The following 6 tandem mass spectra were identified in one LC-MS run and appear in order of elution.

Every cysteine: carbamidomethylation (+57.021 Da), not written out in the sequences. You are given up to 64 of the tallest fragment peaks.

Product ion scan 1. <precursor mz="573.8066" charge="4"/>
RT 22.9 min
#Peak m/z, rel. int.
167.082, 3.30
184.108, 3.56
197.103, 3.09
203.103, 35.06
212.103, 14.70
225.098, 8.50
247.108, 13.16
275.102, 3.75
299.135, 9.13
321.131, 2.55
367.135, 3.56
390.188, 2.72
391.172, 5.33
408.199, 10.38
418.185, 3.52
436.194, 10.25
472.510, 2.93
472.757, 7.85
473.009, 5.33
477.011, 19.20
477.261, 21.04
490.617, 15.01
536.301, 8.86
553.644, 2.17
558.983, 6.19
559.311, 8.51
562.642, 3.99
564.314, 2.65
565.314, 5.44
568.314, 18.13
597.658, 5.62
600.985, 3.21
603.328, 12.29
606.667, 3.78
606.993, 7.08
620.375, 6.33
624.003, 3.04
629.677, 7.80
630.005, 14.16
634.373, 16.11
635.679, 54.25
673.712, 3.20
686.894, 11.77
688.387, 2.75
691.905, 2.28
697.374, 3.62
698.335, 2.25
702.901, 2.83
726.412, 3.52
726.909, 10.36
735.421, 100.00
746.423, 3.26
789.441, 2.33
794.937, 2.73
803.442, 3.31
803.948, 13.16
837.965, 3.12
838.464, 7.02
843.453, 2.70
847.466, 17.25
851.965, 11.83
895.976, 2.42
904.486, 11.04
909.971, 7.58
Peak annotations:
735.42	y13++
635.68	y17+++
203.10	y2+
477.26	y17++++ 13C
477.01	y17++++
847.47	y15++
490.62	y13+++
212.10	int(PN)
247.11	a2+
803.95	y14++
603.33	y16+++
686.89	y12++
904.49	y16++
726.91	y13-NH3++
436.19	int(PNSH)
299.14	int(PNS)
536.30	y14+++
225.10	int(SH)
838.46	y15-H2O++
565.31	y15+++
275.10	b2+
697.37	b18+++
184.11	int(PN-CO)
726.41	y13-H2O++
197.10	int(SH-CO)
895.98	y16-NH3++
Candidate: [-17.0265]-QYLPNSHPPTVVRRPNLHPS [90%]
Theoretical neutral mass: 2291.1923 Da | From protein: Kappa-casein (CSN3, P07498) | Measured neutral mass: 2291.197 Da | Order not fixed by the main ion series: Q1-Y2, P9-H18, P19-S20

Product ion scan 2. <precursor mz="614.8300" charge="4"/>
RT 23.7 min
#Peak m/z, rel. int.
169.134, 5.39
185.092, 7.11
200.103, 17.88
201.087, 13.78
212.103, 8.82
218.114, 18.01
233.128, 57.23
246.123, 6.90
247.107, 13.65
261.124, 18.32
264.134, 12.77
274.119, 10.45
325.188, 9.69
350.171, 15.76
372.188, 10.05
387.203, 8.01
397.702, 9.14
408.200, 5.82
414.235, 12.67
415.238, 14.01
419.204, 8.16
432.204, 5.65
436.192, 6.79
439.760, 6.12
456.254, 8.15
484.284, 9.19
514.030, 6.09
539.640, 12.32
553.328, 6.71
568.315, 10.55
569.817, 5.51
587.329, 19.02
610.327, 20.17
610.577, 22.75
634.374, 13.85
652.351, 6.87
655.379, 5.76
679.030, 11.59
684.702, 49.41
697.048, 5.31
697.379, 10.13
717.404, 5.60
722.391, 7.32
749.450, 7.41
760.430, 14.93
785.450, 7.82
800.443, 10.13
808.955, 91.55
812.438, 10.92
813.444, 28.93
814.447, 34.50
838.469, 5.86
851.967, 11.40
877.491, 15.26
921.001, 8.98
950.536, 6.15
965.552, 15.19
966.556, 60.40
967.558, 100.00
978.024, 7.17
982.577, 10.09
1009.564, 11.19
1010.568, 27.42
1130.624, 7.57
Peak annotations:
808.96	y14++
684.70	y18+++
814.45	b14-H2O++
610.58	precursor-NH3++++
610.33	precursor-H2O++++
350.17	y3+
877.49	y15++
760.43	y13++
264.13	a2+
539.64	y14+++
274.12	b2-H2O+
800.44	y14-NH3++
325.19	int(LPN)
921.00	y16++
419.20	int(SHPP)
387.20	b3-H2O+
722.39	y19+++
978.02	y17++
652.35	y17+++
436.19	int(PNSH)
Candidate: QYLPNSHPPTVVRRPNLHPSF [90%]
Theoretical neutral mass: 2455.2873 Da | From protein: Kappa-casein (CSN3, P07498) | Measured neutral mass: 2455.291 Da | Order not fixed by the main ion series: Q1-Y2, P9-H18, P19-F21

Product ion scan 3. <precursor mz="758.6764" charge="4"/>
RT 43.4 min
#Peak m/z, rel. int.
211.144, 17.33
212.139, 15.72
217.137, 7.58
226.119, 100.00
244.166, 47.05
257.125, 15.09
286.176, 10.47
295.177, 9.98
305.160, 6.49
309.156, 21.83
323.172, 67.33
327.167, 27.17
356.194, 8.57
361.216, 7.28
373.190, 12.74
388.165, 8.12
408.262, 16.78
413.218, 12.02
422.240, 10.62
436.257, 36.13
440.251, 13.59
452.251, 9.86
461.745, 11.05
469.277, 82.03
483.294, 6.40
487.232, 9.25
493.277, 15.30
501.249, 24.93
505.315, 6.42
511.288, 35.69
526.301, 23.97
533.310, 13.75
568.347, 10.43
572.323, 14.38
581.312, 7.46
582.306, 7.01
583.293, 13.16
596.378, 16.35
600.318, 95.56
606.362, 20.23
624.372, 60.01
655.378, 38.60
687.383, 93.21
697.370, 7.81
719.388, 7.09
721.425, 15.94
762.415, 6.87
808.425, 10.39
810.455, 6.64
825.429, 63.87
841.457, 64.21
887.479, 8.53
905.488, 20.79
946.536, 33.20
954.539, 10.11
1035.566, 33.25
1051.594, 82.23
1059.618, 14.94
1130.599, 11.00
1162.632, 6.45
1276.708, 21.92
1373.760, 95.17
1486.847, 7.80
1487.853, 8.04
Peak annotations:
226.12	int(PQ)
600.32	b5+
1373.76	y12+
687.38	y12++
1051.59	y9+
469.28	y4+
323.17	int(PQP)
841.46	y7+
825.43	b7+
624.37	int(PQTLAL)
244.17	y2+
655.38	y6+
436.26	int(PQPI)
511.29	int(PQTLA)
1035.57	b9+
327.17	int(PQT)
501.25	b4+
526.30	y9++
1276.71	y11+
309.16	int(PQT-H2O)
211.14	int(PI)
257.13	int(QQ)
572.32	a5+
533.31	int(PQPIP)
440.25	int(IPQT)
583.29	b5-NH3+
373.19	b3+
422.24	int(VPQP)
286.18	int(TLA)
568.35	y5+
954.54	y8+
452.25	y4-NH3+
487.23	int(MQQV)
356.19	int(QQV)
388.17	int(MQQ)
1487.85	y13+ 13C
697.37	b6+
1486.85	y13+
217.14	a2+
719.39	int(PPQPLW)
582.31	b5-H2O+
1162.63	y10-NH3+
Candidate: LMQQVPQPIPQTLALPPQPLWSVPQPK [99%]
Theoretical neutral mass: 3030.6729 Da | From protein: Beta-casein (CSN2, P05814) | Measured neutral mass: 3030.676 Da | Order not fixed by the main ion series: L1-Q3, P8-I9, P10-A14, P17-Q18, P24-Q25, P26-K27

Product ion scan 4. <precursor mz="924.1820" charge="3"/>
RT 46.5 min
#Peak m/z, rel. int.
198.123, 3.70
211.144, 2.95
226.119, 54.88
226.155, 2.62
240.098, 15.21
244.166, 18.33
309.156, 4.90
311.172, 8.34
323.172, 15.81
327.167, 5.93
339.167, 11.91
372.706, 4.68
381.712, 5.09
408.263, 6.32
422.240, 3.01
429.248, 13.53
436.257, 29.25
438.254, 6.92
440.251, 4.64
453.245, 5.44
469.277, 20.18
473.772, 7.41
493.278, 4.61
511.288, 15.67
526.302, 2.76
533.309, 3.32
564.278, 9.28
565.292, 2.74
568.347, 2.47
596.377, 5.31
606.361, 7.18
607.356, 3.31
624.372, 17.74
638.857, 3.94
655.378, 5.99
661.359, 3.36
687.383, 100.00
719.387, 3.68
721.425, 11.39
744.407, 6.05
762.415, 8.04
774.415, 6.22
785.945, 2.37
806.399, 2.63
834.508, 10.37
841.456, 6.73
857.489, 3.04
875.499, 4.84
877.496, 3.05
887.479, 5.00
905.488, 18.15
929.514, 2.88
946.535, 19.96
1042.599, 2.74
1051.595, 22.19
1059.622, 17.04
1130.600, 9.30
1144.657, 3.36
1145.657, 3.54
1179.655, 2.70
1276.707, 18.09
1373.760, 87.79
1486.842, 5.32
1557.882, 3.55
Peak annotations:
687.38	y12++
1373.76	y12+
226.12	int(PQ)
436.26	int(PQPI)
1051.60	y9+
469.28	y4+
244.17	y2+
1276.71	y11+
624.37	int(PQTLAL)
323.17	int(PQP)
511.29	int(PQTLA)
240.10	b2+
339.17	b3+
564.28	b5+
311.17	a3+
841.46	y7+
774.42	b7+
655.38	y6+
327.17	int(PQT)
453.25	int(QVPQ)
1486.84	y13+
309.16	int(PQT-H2O)
440.25	int(IPQT)
638.86	y11++
198.12	int(PQ-CO)
719.39	int(PPQPLW)
1557.88	y14+
533.31	int(PQPIP)
422.24	int(VPQP)
211.14	int(PI)
526.30	y9++
1179.66	y10+
226.16	y2-H2O+
568.35	y5+
Candidate: [-17.0265]-QQVPQPIPQTLALPPQPLWSVPQPK [99%]
Theoretical neutral mass: 2769.5218 Da | From protein: Beta-casein (CSN2, P05814) | Measured neutral mass: 2769.524 Da | Order not fixed by the main ion series: Q1-Q2, P4-Q5, P6-I7, P8-L11, P17-L18, P22-Q23, P24-K25

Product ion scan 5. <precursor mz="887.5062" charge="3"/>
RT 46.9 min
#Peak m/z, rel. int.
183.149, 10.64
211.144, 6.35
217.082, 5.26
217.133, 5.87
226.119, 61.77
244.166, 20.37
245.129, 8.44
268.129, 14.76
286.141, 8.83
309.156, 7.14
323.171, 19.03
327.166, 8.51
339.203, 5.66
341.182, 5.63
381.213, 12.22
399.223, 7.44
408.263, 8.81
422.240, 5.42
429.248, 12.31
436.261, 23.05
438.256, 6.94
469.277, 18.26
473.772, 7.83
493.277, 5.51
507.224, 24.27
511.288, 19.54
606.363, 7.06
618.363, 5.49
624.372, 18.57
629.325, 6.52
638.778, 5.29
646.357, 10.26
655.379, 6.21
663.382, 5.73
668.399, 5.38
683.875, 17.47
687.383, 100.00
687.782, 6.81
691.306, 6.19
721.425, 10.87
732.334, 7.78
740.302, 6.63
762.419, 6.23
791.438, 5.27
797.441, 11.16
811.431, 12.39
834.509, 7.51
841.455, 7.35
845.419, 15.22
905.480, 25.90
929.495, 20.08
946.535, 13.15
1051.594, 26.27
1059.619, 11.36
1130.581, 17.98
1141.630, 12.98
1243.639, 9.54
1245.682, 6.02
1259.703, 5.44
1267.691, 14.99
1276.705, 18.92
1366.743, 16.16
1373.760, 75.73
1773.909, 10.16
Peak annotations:
687.38	y12++
1373.76	y12+
1051.59	y9+
244.17	y2+
511.29	int(PQTLA)
323.17	int(PQP)
1276.71	y11+
624.37	int(PQTLAL)
469.28	y4+
646.36	b6-NH3+
327.17	int(PQT)
841.46	y7+
309.16	int(PQT-H2O)
655.38	y6+
663.38	b6+
339.20	int(QPI)
422.24	int(VPQP)
Candidate: QVPQPIPQTLALPPQPLWSVPQPK as its M+1 isotope [90%]
Theoretical neutral mass: 2658.4897 Da | From protein: Beta-casein (CSN2, P05814) | Measured neutral mass: 2659.497 Da (M+1 peak) | Order not fixed by the main ion series: Q1-I6, P7-L12, P14-Q15, P16-L17, S19-V20, P21-Q22, P23-K24

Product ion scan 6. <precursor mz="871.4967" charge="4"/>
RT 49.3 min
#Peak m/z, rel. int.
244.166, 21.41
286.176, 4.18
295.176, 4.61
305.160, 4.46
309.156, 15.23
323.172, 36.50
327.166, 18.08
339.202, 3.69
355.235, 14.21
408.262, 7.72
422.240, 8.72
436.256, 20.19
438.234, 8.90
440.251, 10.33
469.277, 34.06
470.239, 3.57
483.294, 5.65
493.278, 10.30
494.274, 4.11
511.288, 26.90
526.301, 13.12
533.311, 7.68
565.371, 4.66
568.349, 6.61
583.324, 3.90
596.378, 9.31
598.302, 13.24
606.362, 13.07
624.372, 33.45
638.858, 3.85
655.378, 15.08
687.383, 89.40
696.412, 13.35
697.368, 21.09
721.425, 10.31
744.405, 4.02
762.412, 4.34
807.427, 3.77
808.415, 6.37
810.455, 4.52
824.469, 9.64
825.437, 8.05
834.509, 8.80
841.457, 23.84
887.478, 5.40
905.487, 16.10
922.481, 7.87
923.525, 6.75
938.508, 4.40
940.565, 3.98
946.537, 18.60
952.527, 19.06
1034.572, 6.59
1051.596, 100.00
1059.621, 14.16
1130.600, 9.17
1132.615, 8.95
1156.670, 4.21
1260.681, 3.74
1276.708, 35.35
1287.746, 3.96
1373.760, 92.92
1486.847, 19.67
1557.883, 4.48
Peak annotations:
1051.60	b9+
1373.76	b12+
687.38	y12++
323.17	int(PQP)
1276.71	b11+
469.28	y4+
624.37	int(PQTLAL)
511.29	int(PQTLA)
841.46	y7+
244.17	y2+
697.37	int(PLMQQV)
436.26	int(PQPI)
1486.85	b13+
952.53	b8+
327.17	int(PQT)
309.16	int(PQT-H2O)
655.38	y6+
355.24	b3+
696.41	b6+
598.30	int(PLMQQ)
526.30	y9++
440.25	int(IPQT)
824.47	b7+
422.24	int(VPQP)
533.31	int(PQPIP)
568.35	y5+
1034.57	b9-NH3+
565.37	b5+
1557.88	y14+
286.18	int(TLA)
583.32	int(PLWSV)
638.86	y11++
339.20	int(LQP)
470.24	int(WSVP)
Candidate: LLQPLMQQVPQPIPQTLALPPQPLWSVPQPK [99%]
Theoretical neutral mass: 3481.9523 Da | From protein: Beta-casein (CSN2, P05814) | Measured neutral mass: 3481.958 Da | Order not fixed by the main ion series: L1-Q3, P4-L5, P10-Q11, P14-L17, A18-L19, P21-Q22, P23-L24, P28-Q29, P30-K31

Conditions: Sample: Homo sapiens. The study asks whether peptides from dietary cow's milk proteins pass into human breast milk. Breast milk from mothers drinking a cup of bovine milk daily was compared, in blinded assays, with milk from mothers on a strict dairy-free diet, using LC-MS/MS peptide identification alongside Western blot and ELISA. Fragmentation was done with HCD.